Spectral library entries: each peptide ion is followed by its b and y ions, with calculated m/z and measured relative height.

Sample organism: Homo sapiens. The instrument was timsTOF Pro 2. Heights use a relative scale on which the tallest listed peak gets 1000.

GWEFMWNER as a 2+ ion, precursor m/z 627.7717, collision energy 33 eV
  244.108=679 = b2
  304.162=837 = y2
  373.151=991 = b3
  418.204=1000 = y3
  520.219=434 = b4
  604.284=819 = y4
  651.260=339 = b5
  735.324=874 = y5
  837.339=529 = b6
  882.393=561 = y6
  1011.435=833 = y7

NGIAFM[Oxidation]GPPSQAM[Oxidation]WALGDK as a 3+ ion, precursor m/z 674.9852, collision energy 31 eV
  285.156=522 = b3
  356.193=589 = b4
  418.702=628 = y7^2+
  432.245=544 = y4
  454.221=1000 = y8^2+
  503.261=572 = b5
  503.282=566 = y5
  650.297=622 = b6
  658.819=267 = y12^2+
  687.330=766 = y13^2+
  689.362=556 = y6
  707.318=656 = b7
  804.371=472 = b8
  834.381=589 = y15^2+
  836.397=611 = y7
  869.900=784 = y16^2+
  907.434=411 = y8
  926.442=666 = y17^2+
  1316.630=511 = y12

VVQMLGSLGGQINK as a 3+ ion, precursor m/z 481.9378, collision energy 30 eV
  261.156=585 = y2
  327.203=881 = b3
  365.216=834 = y7^2+
  458.243=378 = b4
  502.298=539 = y4
  559.305=668 = y11^2+
  559.320=363 = y5
  571.327=575 = b5
  616.341=1000 = y6
  623.335=622 = y12^2+
  729.425=726 = y7
  828.465=285 = b8
  873.479=560 = y9
  986.563=446 = y10

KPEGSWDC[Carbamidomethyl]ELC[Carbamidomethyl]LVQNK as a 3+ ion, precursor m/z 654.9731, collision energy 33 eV
  261.156=346 = y2
  389.214=500 = y3
  400.682=642 = b7^2+
  437.744=516 = y7^2+
  480.698=758 = b8^2+
  488.283=333 = y4
  499.251=576 = b5
  545.219=645 = b9^2+
  601.367=912 = y5
  601.761=660 = b10^2+
  681.776=425 = b11^2+
  685.330=264 = b6
  761.397=1000 = y6
  800.357=513 = b7
  851.882=305 = b14^2+
  869.382=271 = y14^2+
  874.482=928 = y7
  960.388=374 = b8
  1003.524=299 = y8
  1089.431=412 = b9
  1202.515=327 = b10
  1475.629=154 = b12

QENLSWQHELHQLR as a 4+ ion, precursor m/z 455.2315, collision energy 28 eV
  277.164=736 = y4^2+
  288.203=407 = y2
  333.706=655 = y5^2+
  372.151=603 = b3
  398.227=503 = y6^2+
  416.262=363 = y3
  466.757=975 = y7^2+
  485.235=500 = b4
  530.786=404 = y8^2+
  553.320=298 = y4
  623.826=354 = y9^2+
  666.405=410 = y5
  667.342=1000 = y10^2+
  795.447=776 = y6
  932.506=267 = y7

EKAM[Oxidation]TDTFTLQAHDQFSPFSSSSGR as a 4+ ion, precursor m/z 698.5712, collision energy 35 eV
  258.145=220 = b2
  319.172=165 = y3
  329.182=186 = b3
  406.204=518 = y4
  412.698=209 = y8^2+
  456.215=15 = y9^2+
  476.217=151 = b4
  493.237=374 = y5
  521.232=205 = b9^2+
  577.265=220 = b5
  577.774=171 = b10^2+
  580.269=1000 = y6
  651.291=80 = y12^2+
  692.292=175 = b6
  719.821=171 = y13^2+
  727.337=265 = y7
  793.340=72 = b7
  803.364=196 = b14^2+
  824.390=287 = y8
  867.394=309 = b15^2+
  875.911=152 = y16^2+
  911.422=40 = y9
  926.435=189 = y17^2+
  940.408=120 = b8
  940.928=187 = b16^2+
  984.444=218 = b17^2+
  1041.456=102 = b9
  1106.504=240 = b19^2+
  1108.006=264 = y20^2+
  1154.540=182 = b10
  1186.549=99 = y11

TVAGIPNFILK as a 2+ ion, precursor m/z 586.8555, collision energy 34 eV
  260.197=567 = y2
  329.182=1000 = b4
  442.266=486 = b5
  653.362=195 = b7
  731.445=643 = y6
  800.430=310 = b8
  844.529=362 = y7
  901.551=505 = y8
  972.588=900 = y9

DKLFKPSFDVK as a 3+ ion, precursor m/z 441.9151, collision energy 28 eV
  244.129=471 = b2
  246.181=468 = y2
  346.684=420 = y6^2+
  357.213=478 = b3
  482.269=542 = b8^2+
  504.282=330 = b4
  508.277=433 = y4
  540.808=253 = y9^2+
  595.309=330 = y5
  692.361=1000 = y6
  816.461=705 = b7
  820.456=349 = y7
  963.530=407 = b8
  967.525=298 = y8
  1078.557=266 = b9

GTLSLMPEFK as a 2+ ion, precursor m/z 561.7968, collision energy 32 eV
  359.193=501 = b4
  423.224=267 = y3
  472.277=275 = b5
  520.277=1000 = y4
  603.317=291 = b6
  651.317=384 = y5
  764.401=269 = y6
  851.433=264 = y7
  964.517=291 = y8

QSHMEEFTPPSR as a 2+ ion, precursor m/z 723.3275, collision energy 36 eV
  262.151=313 = y2
  456.257=1000 = y4
  557.304=500 = y5
  704.373=439 = y6
  833.415=284 = y7
  962.458=270 = y8
  990.399=86 = b8